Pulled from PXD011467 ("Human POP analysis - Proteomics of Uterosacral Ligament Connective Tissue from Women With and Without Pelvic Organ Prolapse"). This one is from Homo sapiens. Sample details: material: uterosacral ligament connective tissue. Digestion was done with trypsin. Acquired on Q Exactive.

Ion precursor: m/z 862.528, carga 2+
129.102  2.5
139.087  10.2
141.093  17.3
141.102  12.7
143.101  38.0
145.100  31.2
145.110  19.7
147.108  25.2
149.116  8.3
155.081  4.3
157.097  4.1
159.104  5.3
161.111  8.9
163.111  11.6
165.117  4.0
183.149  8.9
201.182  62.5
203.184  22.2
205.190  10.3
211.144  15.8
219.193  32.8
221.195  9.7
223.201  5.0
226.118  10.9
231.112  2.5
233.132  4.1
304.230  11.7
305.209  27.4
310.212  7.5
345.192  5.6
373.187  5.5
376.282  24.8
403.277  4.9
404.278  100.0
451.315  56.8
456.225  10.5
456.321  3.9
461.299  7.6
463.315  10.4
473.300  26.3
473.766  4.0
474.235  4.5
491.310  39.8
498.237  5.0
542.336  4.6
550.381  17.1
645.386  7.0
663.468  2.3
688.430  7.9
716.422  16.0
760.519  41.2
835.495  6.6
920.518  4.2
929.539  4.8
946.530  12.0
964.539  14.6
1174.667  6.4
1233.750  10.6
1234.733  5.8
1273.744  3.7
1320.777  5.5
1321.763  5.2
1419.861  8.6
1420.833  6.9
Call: (itraq8)-VSPGAFTPLVK(itraq8)
Confidence in the match: confident
Modifications: an iTRAQ 8-plex tag on the N-terminus and an iTRAQ 8-plex tag on K11
Monoisotopic mass: 1723.0494 Da
Share of listed intensity explained: 52%
Backbone bonds with an ion: 8 of 10
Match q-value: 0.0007
Organism: Homo sapiens
Residues whose order the peaks leave open: P3-G4, F6-T7
What each peak is:
155.081: internal-PG
183.149: internal-PL-CO
211.144: internal-PL
226.118: internal-PGA
305.209: whole tag
310.212: internal-PLV
373.187: internal-PGAF
376.282: a1
404.278: b1
451.315: y1
463.315: a2
473.300: b2-H2O
474.235: internal-PGAFT
491.310: b2
550.381: y2
645.386: b4
663.468: y3
688.430: a5
716.422: b5
760.519: y4
946.530: b7-H2O
964.539: b7
1174.667: b9
1233.750: y9
1273.744: b10
1320.777: y10